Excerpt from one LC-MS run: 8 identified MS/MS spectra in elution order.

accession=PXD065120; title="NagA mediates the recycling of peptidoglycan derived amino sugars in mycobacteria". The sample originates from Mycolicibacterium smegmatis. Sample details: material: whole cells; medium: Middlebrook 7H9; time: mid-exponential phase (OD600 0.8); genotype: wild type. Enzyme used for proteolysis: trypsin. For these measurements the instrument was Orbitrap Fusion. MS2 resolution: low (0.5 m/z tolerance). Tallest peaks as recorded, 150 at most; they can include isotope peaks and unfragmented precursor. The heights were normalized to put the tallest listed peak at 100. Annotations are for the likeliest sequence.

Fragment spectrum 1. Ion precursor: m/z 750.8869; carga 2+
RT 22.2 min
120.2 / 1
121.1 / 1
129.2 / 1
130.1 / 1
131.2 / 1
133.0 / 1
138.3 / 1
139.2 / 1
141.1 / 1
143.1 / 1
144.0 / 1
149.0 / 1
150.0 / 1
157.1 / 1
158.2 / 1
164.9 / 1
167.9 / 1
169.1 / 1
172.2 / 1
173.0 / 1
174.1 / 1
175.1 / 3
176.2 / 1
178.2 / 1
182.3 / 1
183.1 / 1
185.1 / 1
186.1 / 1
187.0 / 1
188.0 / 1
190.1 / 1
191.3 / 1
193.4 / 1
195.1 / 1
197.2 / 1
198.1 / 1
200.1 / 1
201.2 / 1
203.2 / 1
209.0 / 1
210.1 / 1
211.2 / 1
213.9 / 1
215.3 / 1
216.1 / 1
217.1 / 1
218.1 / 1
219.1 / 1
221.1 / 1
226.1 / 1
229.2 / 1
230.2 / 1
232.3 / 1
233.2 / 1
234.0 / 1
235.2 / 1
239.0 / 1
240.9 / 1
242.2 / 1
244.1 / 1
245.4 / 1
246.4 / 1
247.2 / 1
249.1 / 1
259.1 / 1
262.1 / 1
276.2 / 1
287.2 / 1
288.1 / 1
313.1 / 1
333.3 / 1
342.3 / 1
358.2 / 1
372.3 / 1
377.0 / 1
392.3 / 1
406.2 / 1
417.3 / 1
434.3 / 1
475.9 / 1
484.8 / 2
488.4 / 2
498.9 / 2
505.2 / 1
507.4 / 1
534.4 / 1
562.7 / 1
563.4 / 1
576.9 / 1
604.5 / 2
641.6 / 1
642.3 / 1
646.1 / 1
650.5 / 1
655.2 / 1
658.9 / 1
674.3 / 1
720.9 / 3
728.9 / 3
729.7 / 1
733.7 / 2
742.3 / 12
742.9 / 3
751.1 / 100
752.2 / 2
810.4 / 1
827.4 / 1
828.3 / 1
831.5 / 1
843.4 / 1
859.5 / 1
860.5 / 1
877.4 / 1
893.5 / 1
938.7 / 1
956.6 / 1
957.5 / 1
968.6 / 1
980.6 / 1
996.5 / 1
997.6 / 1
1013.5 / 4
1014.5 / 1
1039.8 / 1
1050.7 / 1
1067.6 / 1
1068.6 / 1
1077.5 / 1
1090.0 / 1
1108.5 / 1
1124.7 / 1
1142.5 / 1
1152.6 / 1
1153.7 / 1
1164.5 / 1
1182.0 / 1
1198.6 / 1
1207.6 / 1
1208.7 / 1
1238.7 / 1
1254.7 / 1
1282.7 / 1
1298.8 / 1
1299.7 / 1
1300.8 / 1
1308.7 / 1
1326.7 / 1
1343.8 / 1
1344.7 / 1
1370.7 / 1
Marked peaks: F immonium = 120.2, y1 = 175.1, b2 = 185.1, y2-NH3 = 259.1, y2 = 276.2, y4-NH3 = 417.3, y4 = 434.3, b4 = 488.4, y5 = 505.2, y10²⁺ = 507.4, b10²⁺ = 534.4, b11²⁺ = 562.7, b12-H2O²⁺ = 604.5, y6 = 642.3, y12²⁺ = 658.9, b6 = 674.3, prec-H2O²⁺ = 742.3, y8 = 827.4, y8 M+1 = 828.3, a8 = 831.5, b8 = 859.5, b8 M+1 = 860.5, y9 = 956.6, y9 M+1 = 957.5, a9 = 968.6, b9 = 996.5, b9 M+1 = 997.6, y10 = 1013.5, y10 M+1 = 1014.5, b10-NH3 = 1050.7, b10 = 1067.6, b10 M+1 = 1068.6, y11-NH3 = 1152.6, y11-NH3 M+1 = 1153.7, y12-NH3 = 1299.7, y12-NH3 M+1 = 1300.8, b13-H2O = 1308.7, b13 = 1326.7
Ranking:
1. LAFRGEANHAGTTR (confidence 99%)
Formula: C63H101N23O20
Protein's organism: Mycolicibacterium smegmatis

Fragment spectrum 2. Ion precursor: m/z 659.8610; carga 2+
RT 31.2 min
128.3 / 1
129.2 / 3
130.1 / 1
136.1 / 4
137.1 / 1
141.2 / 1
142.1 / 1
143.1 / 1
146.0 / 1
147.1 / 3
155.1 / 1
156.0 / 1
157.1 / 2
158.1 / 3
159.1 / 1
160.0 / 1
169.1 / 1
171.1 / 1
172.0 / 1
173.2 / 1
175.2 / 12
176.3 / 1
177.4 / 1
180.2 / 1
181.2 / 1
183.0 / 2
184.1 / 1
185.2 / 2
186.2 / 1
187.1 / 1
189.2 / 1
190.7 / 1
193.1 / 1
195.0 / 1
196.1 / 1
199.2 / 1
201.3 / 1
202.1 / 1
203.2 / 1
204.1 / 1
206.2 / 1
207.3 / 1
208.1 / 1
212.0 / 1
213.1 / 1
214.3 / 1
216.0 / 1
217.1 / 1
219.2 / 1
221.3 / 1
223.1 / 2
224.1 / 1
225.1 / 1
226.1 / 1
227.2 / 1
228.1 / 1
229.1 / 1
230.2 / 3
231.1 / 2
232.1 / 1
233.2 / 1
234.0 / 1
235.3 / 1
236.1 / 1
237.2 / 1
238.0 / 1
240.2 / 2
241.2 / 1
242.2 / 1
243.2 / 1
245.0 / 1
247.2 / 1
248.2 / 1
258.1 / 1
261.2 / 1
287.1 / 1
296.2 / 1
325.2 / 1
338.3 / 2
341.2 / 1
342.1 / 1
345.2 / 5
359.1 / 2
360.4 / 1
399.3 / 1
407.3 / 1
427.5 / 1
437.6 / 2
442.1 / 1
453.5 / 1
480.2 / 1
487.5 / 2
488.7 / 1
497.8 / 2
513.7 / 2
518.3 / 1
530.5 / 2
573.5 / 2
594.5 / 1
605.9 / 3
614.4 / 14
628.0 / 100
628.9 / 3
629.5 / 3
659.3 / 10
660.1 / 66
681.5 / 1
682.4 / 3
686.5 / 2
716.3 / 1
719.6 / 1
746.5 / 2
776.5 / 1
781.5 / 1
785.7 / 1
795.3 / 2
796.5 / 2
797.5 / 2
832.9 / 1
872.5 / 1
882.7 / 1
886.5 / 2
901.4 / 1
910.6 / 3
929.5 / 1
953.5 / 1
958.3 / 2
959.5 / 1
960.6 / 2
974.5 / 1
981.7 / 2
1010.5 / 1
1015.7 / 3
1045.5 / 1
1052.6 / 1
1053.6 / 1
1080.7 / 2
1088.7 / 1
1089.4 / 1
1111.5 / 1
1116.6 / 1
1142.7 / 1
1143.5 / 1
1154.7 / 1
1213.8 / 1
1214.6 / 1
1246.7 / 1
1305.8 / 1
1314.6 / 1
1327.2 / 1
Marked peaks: y1-NH3 = 158.1, y1 = 175.2, y3 = 345.2, y6 = 686.5, b6 = 746.5, y9 = 1015.7
Ranking:
1. M[Oxidation]RETVIVEAVR (confidence 90%)
Formula: C55H99N17O18S
Protein's organism: Mycolicibacterium smegmatis

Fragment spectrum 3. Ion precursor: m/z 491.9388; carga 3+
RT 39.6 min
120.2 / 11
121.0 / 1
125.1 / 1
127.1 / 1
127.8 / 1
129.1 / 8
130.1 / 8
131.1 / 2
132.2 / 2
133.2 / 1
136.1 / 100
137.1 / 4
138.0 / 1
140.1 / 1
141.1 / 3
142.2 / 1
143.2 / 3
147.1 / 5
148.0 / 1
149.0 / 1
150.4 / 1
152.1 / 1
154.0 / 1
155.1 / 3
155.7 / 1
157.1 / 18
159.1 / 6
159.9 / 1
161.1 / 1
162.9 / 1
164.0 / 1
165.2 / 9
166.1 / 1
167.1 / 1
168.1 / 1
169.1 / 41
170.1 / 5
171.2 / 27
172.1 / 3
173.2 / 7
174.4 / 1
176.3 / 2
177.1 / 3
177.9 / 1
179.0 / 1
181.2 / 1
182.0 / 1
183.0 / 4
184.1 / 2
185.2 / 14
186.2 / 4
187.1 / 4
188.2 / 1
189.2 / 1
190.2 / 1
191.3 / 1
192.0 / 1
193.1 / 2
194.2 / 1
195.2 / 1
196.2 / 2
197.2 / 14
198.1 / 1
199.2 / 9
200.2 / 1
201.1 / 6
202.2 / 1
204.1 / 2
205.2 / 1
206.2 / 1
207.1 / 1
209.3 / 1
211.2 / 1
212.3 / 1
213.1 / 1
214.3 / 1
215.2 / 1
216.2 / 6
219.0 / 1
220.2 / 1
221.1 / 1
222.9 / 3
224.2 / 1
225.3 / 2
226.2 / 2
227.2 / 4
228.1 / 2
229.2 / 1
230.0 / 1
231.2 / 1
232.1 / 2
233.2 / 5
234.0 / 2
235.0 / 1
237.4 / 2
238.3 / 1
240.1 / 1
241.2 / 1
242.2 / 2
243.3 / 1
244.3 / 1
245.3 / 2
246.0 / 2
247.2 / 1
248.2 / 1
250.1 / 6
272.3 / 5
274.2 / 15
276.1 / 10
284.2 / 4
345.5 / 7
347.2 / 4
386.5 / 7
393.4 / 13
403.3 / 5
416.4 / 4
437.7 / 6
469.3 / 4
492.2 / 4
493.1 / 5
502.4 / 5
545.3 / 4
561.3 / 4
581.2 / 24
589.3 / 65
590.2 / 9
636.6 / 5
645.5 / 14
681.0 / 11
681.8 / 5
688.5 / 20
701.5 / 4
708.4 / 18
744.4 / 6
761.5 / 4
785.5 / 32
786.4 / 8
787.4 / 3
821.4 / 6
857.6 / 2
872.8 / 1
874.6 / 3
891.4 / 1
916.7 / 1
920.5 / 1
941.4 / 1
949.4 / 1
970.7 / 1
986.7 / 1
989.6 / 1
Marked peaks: a2 or y1-H2O = 157.1, b2 = 185.2, y7²⁺ = 437.7, y9²⁺ = 545.3, y10²⁺ = 581.2, y11²⁺ = 645.5, y12²⁺ = 681.0, y6 = 761.5, y7 = 874.6
Ranking:
1. LAEASQLTESLRR (confidence 90%)
Formula: C61H108N20O22

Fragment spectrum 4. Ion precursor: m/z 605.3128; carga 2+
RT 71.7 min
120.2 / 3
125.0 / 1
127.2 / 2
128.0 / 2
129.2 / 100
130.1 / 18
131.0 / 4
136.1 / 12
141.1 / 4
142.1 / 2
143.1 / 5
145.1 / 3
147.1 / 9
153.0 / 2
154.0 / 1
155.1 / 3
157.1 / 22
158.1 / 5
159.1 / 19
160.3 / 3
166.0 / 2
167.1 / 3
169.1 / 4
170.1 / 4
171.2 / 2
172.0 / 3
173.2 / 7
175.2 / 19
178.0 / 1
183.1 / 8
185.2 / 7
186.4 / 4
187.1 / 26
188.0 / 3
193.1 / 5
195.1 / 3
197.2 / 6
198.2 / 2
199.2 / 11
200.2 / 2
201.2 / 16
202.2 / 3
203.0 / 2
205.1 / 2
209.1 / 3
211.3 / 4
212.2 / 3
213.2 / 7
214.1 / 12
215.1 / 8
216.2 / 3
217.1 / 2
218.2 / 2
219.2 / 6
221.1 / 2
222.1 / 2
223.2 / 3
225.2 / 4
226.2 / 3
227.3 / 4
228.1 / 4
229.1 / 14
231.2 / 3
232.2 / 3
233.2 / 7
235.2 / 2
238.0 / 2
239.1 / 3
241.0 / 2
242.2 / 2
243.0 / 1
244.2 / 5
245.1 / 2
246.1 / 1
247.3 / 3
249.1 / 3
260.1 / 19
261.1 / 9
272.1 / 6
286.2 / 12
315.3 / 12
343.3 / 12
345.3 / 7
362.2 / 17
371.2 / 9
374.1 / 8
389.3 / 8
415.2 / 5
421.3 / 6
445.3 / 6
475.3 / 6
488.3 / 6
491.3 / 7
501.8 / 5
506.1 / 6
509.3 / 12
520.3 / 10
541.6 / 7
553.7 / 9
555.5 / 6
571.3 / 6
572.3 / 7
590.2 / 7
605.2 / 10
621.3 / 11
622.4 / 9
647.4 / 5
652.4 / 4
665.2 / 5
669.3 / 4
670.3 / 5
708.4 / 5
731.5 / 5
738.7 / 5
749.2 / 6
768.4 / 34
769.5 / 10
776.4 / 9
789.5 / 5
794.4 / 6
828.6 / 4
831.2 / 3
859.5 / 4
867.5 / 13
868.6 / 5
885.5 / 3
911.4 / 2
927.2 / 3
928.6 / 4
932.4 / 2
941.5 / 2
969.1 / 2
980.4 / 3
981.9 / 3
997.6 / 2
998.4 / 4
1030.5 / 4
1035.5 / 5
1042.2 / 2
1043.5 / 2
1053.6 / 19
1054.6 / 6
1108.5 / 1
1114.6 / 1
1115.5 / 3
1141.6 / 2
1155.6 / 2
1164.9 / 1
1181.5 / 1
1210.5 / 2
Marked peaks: a2 = 129.2, y1 = 147.1, b2 = 157.1, b3 = 214.1, y2 = 260.1, b4 = 343.3, y3-H2O = 371.2, y3 = 389.3, y4 = 520.3, b6-H2O = 571.3, y5 = 621.3, y6 = 768.4, y6 M+1 = 769.5, y7 = 867.5, y7 M+1 = 868.6, b9-H2O = 932.4, y9 = 1053.6, y9 M+1 = 1054.6
Ranking:
1. GVGEVFTMEIK (confidence 99%)
Formula: C54H88N12O17S
Protein's organism: Mycolicibacterium smegmatis

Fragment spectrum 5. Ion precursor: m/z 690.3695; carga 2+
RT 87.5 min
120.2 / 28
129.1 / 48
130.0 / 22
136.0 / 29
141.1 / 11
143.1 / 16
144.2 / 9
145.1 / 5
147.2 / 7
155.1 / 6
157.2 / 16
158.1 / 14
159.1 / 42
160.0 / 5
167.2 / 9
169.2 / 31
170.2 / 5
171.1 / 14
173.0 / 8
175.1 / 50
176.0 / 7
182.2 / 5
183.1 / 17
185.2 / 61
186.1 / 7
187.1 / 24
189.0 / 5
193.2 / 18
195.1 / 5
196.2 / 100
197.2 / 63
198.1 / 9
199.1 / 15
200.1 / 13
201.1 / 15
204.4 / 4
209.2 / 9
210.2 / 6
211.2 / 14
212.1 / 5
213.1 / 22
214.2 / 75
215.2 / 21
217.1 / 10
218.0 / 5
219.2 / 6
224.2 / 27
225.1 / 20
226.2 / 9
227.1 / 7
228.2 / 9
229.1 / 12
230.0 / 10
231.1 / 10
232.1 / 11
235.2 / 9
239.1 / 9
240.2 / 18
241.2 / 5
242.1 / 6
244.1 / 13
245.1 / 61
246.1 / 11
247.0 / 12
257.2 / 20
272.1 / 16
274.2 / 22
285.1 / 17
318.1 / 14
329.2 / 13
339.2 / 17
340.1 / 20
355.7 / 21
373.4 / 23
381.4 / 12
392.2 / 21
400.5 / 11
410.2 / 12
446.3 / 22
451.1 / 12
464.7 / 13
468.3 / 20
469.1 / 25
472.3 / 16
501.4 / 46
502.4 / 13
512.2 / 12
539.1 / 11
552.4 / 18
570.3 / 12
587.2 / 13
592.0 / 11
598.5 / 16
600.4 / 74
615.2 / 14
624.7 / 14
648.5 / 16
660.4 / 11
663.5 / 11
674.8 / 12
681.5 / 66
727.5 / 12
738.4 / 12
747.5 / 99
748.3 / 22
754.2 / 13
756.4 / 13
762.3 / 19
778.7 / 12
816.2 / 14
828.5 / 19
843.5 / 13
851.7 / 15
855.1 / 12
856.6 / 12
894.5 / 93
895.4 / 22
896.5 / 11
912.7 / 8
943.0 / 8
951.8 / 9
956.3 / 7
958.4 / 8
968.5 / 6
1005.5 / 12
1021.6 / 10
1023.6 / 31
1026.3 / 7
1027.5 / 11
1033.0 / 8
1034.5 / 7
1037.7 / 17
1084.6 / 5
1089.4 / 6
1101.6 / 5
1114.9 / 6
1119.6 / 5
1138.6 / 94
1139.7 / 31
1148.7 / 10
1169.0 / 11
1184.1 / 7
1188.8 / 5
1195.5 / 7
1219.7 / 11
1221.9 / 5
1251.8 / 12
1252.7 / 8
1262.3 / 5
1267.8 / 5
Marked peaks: F immonium = 120.2, y1 = 175.1, a2 = 214.2, b2-H2O = 224.2, b2 = 242.1, y2-NH3 = 257.2, y2 = 274.2, a3 = 329.2, b3-H2O = 339.2, b3-NH3 = 340.1, y3 = 373.4, b4-H2O = 468.3, b4-NH3 = 469.1, y4 = 501.4, y4 M+1 = 502.4, y5 = 600.4, prec-H2O²⁺ = 681.5, y6 = 747.5, y6 M+1 = 748.3, y7 = 894.5, y7 M+1 = 895.4, y8-H2O = 1005.5, y8 = 1023.6, y9 = 1138.6, y9 M+1 = 1139.7, y10 = 1251.8, y10 M+1 = 1252.7
Ranking:
1. QIDEFFVQVVR (confidence 99%)
Formula: C64H98N16O18
Protein's organism: Mycolicibacterium smegmatis

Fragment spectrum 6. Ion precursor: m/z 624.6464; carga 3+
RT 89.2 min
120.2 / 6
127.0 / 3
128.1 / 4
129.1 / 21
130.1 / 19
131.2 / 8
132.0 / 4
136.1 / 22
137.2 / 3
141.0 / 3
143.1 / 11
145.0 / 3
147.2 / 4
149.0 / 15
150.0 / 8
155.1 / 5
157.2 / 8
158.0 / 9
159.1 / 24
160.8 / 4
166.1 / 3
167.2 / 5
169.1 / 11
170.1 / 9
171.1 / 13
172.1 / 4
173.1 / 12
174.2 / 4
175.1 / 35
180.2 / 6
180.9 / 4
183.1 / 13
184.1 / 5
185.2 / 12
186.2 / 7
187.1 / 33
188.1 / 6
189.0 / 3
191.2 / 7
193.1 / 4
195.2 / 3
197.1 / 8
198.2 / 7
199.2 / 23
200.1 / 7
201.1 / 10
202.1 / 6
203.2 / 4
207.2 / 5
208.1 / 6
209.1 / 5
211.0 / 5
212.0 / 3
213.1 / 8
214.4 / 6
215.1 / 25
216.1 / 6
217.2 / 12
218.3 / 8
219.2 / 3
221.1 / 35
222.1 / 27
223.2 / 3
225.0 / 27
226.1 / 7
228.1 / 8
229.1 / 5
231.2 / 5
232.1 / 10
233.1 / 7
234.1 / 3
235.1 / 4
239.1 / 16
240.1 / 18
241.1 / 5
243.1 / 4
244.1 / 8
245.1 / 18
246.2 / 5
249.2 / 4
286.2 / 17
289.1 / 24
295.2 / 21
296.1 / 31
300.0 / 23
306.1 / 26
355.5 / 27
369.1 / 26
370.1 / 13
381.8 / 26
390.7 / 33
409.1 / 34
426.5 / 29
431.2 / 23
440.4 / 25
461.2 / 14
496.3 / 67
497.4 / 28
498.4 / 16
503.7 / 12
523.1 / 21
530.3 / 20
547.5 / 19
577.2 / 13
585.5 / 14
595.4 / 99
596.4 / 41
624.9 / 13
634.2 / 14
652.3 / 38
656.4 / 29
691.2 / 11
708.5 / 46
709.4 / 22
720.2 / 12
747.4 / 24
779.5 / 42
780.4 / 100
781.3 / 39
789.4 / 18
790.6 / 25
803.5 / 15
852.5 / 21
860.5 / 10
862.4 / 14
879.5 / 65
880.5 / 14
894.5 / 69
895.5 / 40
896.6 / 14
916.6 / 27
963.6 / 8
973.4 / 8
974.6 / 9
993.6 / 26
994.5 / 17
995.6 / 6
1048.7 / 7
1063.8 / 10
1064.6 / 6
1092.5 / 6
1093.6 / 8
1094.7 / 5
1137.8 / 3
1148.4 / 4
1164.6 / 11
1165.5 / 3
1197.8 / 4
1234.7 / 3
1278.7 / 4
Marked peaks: F immonium = 120.2, b2 = 143.1, b4²⁺ = 169.1, y1 = 175.1, b8²⁺ = 390.7, y3 = 409.1, b9-H2O²⁺ = 431.2, b9²⁺ = 440.4, y4 = 496.3, b11²⁺ = 547.5, y5 = 595.4, y5 M+1 = 596.4, b7 = 652.3, y6 = 708.5, y6 M+1 = 709.4, y7 = 779.5, b8 = 780.4, b8 M+1 = 781.3, b9 = 879.5, b9 M+1 = 880.5, y8 = 894.5, y8 M+1 = 895.5, y9 = 993.6, y9 M+1 = 994.5, b11 = 1093.6, b11 M+1 = 1094.7, b12 = 1164.6, b12 M+1 = 1165.5
Ranking:
1. AAGHDAEQVVDALVSFSR (confidence 99%)
Formula: C80H126N24O28

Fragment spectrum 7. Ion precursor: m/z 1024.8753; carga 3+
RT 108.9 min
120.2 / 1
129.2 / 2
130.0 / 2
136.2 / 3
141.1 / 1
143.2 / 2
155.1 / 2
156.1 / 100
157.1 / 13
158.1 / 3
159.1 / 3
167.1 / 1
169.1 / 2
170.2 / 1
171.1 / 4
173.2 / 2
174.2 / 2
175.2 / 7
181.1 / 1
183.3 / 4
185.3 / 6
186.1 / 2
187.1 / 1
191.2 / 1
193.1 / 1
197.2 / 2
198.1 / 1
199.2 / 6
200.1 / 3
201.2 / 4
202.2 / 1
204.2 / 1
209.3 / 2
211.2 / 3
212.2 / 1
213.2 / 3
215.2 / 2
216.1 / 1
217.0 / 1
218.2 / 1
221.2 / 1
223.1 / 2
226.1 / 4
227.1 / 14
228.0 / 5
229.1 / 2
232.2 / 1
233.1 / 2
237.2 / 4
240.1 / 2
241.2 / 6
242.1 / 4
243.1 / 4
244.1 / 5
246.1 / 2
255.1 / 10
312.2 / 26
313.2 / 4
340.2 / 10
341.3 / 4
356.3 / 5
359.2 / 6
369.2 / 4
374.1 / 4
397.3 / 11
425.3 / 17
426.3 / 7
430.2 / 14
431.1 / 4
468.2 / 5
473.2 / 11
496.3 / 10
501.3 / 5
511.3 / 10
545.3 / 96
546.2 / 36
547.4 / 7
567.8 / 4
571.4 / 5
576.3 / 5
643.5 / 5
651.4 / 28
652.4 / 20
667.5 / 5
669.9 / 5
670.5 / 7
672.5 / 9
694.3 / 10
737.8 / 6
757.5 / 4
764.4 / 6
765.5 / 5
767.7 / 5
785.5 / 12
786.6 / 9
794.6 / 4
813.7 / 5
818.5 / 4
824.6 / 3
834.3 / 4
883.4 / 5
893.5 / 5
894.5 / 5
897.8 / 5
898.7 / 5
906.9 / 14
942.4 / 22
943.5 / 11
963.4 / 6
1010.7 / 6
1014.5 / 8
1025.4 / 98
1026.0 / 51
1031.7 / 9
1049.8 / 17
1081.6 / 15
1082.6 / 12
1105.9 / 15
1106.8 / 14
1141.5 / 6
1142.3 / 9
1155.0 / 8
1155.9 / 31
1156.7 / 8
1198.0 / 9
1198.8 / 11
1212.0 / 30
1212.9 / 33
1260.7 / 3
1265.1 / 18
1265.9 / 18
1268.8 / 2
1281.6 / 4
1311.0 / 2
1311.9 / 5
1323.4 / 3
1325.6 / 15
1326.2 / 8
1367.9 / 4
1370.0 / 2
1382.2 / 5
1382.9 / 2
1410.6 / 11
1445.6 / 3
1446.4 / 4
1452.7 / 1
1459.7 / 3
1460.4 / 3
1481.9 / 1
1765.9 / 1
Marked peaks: y1 = 156.1, y4²⁺ = 213.2, b2-NH3 = 241.2, y2 = 255.1, y3 = 312.2, y4 = 425.3, b4 = 430.2, b4 M+1 = 431.1, b5 = 545.3, b5 M+1 = 546.2, y6 = 651.4, y7 = 764.4, b17²⁺ = 906.9, b9 = 942.4, b9 M+1 = 943.5, b21²⁺ = 1105.9, b22²⁺ = 1155.0, b23²⁺ = 1212.0, y24²⁺ = 1265.1
Ranking:
1. TRGDDPNADGFRPLIGELTALVLPELGVH (confidence 99%)
Formula: C136H218N38O43
Protein's organism: Mycolicibacterium smegmatis

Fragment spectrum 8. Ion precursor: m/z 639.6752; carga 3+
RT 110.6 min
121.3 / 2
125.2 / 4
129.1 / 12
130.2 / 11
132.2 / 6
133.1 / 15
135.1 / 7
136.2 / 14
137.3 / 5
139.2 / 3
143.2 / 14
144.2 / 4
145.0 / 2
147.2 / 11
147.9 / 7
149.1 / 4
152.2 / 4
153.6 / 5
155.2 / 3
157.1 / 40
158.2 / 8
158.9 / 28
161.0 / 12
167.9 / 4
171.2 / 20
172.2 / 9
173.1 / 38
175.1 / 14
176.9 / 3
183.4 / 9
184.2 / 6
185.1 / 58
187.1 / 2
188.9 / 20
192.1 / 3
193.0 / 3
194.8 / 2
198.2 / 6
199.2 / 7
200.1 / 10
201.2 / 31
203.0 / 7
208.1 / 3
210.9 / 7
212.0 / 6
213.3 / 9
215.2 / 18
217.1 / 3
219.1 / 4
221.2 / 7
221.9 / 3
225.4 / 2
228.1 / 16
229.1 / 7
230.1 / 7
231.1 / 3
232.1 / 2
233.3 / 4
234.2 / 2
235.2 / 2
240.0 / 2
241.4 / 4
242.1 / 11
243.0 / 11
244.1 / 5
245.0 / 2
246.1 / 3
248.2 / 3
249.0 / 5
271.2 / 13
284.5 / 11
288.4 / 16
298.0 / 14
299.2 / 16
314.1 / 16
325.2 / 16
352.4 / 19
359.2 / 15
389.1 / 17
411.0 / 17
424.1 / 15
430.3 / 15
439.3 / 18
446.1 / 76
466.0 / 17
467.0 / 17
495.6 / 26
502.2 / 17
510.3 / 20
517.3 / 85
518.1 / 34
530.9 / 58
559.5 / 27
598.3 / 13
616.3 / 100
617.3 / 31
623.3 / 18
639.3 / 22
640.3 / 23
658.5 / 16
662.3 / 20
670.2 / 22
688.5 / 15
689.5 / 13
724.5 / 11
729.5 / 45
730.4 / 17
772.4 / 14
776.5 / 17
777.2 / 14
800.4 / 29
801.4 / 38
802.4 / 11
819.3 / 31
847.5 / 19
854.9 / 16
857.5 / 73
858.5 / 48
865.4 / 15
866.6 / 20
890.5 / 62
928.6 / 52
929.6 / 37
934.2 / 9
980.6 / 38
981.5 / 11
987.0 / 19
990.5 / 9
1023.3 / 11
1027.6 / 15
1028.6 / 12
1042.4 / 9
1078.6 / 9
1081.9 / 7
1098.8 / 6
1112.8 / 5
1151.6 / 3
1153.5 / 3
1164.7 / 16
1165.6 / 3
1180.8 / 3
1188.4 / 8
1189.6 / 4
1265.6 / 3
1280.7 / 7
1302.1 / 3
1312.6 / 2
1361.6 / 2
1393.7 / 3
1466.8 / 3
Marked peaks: y1-H2O = 157.1, a2 = 161.0, y1 = 175.1, b2 = 188.9, b3-H2O = 242.1, y2-NH3 = 271.2, y2 = 288.4, y3 = 359.2, b4 = 389.1, y4 = 446.1, b10²⁺ = 495.6, b5 = 502.2, y5 = 517.3, y5 M+1 = 518.1, b11²⁺ = 530.9, b12²⁺ = 559.5, y6-H2O = 598.3, y6 = 616.3, y7 = 729.5, y7 M+1 = 730.4, y8 = 800.4, b8-H2O = 801.4, b8-H2O M+1 = 802.4, b8 = 819.3, y9 = 857.5, y9 M+1 = 858.5, y18²⁺ = 865.4, b9 = 890.5, y10 = 928.6, y10 M+1 = 929.6, y11 = 1027.6, y11 M+1 = 1028.6, b11-H2O = 1042.4, y12 = 1098.8, b13 = 1188.4, b13 M+1 = 1189.6
Ranking:
1. TSAELDAMAVAGALVASALR (confidence 99%)
Formula: C81H141N23O28S
Protein's organism: Mycolicibacterium smegmatis